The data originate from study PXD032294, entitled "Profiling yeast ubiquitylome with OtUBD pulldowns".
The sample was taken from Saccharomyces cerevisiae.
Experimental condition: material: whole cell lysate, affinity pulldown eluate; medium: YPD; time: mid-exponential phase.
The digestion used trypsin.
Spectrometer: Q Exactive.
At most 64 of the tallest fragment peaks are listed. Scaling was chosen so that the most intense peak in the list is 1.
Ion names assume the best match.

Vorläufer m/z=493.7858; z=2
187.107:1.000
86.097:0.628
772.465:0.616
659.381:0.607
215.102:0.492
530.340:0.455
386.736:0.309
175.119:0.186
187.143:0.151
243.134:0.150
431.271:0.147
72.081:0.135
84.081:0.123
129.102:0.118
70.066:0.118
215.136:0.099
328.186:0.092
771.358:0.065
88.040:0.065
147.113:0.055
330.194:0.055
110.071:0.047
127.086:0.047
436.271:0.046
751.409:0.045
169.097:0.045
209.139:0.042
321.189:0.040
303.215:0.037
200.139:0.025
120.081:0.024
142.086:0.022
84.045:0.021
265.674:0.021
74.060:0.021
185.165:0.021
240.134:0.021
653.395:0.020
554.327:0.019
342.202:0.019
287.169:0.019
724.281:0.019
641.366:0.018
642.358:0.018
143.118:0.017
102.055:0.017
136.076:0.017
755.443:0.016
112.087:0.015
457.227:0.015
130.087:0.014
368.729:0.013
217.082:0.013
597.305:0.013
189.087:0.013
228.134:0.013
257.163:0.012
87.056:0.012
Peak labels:
175.119,y1 +R
303.215,y2 +K
431.271,y3 +Q
530.340,y4 +V
265.674,y4^2
659.381,y5 +E
330.194,y5^2
772.465,y6 +L
386.736,y6^2
436.271,y7^2 +V
215.102,b2 +DV
328.186,b3 +L
457.227,b4 +E
257.163,y4-NH3^2
641.366,y5-H2O
642.358,y5-NH3
321.189,y5-H2O^2
755.443,y6-NH3
88.040,a1
187.107,a2
200.139,internal-VQ-CO
215.136,internal-LE-CO
228.134,internal-VQ
243.134,internal-LE
342.202,internal-VLE
72.081,immonium V
84.045,immonium E-H2O
84.081,immonium K-NH3
86.097,immonium L/I
102.055,immonium E
112.087,immonium R-NH3
Peptide candidates: {"DVLEVQKR": "very high"}
Mods: none | Formula: C42H75N13O14 | Calculated mass: 985.5556 Da | Bond coverage: 7 of 7 | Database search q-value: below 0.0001 | Source protein: Tyrosine--tRNA ligase, cytoplasmic (TYS1, P36421) | Position in protein: 31-38 | Neutral mass: 985.557 Da | Order not shown by the fragments: none